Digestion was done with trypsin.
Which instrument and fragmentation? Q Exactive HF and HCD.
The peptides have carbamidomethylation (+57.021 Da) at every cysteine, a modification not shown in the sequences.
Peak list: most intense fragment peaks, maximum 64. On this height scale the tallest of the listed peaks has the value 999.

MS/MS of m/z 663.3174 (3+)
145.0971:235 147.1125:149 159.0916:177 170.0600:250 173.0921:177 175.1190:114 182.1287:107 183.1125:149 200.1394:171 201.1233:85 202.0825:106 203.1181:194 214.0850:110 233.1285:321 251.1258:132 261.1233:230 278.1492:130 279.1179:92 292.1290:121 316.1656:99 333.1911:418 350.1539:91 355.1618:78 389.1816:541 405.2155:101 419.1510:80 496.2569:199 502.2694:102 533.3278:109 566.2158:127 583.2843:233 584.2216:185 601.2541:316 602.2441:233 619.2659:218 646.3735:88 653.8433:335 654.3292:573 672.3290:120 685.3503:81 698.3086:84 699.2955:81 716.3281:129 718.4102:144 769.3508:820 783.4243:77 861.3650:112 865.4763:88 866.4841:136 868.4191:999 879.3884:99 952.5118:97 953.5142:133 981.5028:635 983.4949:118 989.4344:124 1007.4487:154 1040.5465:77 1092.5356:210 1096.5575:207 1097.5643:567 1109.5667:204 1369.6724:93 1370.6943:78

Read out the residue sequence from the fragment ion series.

For precursor m/z 663.3174 and charge 3+: neutral mass 1986.930 Da.

Here is the y series, read from the C-terminus and starting from water plus a proton (19.018):
y1 147.1125: +128.0947 = K
y2 333.1911: +186.0786 = W
y3 496.2569: +163.0658 = Y
y4 583.2843: +87.0274 = S
y5 654.3292: +71.0449 = A
y6 769.3508: +115.0216 = D
y7 868.4191: +99.0683 = V
y8 981.5028: +113.0837 = L/I
y9 1109.5667: +128.0639 = Q
y11 1369.6724: +260.1057 = a gap that may be L/I + M(+15.99), or P + Y (this step gives no order)
Delta (MH+ - last y): 618.27 = a gap, not read here

b ladder, read from the N-terminal end, beginning with a proton (1.007):
b2 173.0921: +172.0848 = a gap that may be A + T (this step gives no order)
b ion 619.2659: +446.1738 = a gap, not read here
b ion 716.3281: +97.0622 = P
b ion 879.3884: +163.0603 = Y
b ion 1007.4487: +128.0603 = Q

What the steps support is <172.0848><446.1738>PYQLVDASYWK; they leave the rest open. Any L could be I.

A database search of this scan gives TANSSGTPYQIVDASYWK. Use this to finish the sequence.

Gap 172.0848 -> TA (172.085)
Gap 446.1738 -> NSSGT (446.176)
The peptide's calculated mass is 1986.932 Da.

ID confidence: 0.99
Matched peaks:
145.0971,a(2)
147.1125,y(1)
159.0916,imm W
173.0921,b(2)
202.0825,int. NS
233.1285,int. PY-CO
261.1233,int. PY
292.1290,int. YQ
316.1656,y(2)-NH3
333.1911,y(2)
389.1816,int. PYQ
405.2155,int. YQI
496.2569,y(3)
502.2694,int. PYQI
583.2843,y(4)
601.2541,b(7)-H2O
602.2441,b(7)-NH3
619.2659,b(7)
654.3292,y(5)
685.3503,y(11)++
698.3086,b(8)-H2O
699.2955,b(8)-NH3
716.3281,b(8)
769.3508,y(6)
861.3650,b(9)-H2O
868.4191,y(7)
879.3884,b(9)
981.5028,y(8)
989.4344,b(10)-H2O
1007.4487,b(10)
1092.5356,y(9)-NH3
1109.5667,y(9)
1369.6724,y(11)